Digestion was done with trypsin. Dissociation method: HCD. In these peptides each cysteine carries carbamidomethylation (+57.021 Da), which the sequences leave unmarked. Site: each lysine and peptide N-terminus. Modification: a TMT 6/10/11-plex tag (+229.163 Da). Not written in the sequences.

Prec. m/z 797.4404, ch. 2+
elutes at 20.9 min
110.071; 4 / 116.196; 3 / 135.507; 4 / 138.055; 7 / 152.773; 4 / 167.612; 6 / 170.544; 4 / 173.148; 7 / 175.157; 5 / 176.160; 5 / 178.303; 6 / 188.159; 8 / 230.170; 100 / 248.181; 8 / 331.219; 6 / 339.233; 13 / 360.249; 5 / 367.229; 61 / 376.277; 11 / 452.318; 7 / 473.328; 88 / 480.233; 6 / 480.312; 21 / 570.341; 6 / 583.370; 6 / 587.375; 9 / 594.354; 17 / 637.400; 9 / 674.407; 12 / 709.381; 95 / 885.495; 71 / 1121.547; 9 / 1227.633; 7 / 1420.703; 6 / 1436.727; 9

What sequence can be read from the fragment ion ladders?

The uncharged mass of the precursor at m/z 797.4404 (2+) is 1592.866 Da.

y ladder (C-terminus first), start = water + proton (19.018):
y1 376.277: +357.259 = K(+229.16)
y2 473.328: +97.051 = P
y3 587.375: +114.047 = N
y4 674.407: +87.032 = S
y6 885.495: +211.088 = possibly N + P (order not shown)
y 1227.633: +342.138 = a stretch of undetermined residues
What remains between the final y ion and the whole peptide (MH+)? 366.24 = H with the terminal +229.16

b ladder, starting at 1.007 for a proton, read from the N-terminus:
b1 367.229: +366.222 = H with the terminal +229.16
b2 480.312: +113.083 = L/I
b3 594.354: +114.042 = N
b4 709.381: +115.027 = D
b 1121.547: +412.166 = a stretch of undetermined residues
The gap from the last b ion to the whole peptide (MH+, less water) is 454.32, which corresponds to possibly K(+229.16) + P (order not shown)

Sequence with mass gaps: HLND<211.088>SNPK. Mass does not tell L from I, so L stands for either.

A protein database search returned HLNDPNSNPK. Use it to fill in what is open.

PN accounts for the 211.088 gap (calc. 211.096).
Peptide mass: 1592.868 Da (calculated).

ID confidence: near certain, 99%
Ions assigned: y1 376.277 | y2 473.328 | y3 587.375 | y4 674.407 | y6 885.495 | y9 1227.633 | b1 367.229 | b2 480.312 | b3 594.354 | b4 709.381 | b8 1121.547 | y3-NH3 570.341 | a1 339.233 | a2 452.318 | immonium H 110.071 | intact tag 230.170